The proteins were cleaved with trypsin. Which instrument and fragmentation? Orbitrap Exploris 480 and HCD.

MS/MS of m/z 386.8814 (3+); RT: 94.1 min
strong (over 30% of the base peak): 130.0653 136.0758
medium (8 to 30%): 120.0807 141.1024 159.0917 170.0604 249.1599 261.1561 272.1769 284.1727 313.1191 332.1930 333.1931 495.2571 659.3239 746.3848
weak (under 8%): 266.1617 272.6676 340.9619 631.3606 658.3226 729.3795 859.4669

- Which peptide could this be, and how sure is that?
  1) LWLDAYLHK - 99%

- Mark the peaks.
  136.08: Imm-Y | 159.09: Imm-W | 266.16: y2-H2O | 272.18: a2 | 284.17: y2 | 631.36: y5 | 746.38: y6 | 859.47: y7

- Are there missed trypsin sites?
  No.

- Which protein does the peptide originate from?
  Acyl-CoA 6-desaturase (FADS2, O95864), residues 436 to 444.

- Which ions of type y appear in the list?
  y2, y5, y6 and y7.

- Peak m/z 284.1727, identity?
  The annotation at m/z 284.1727 is y2, which stands for the last 2 residues (HK), charge 1+.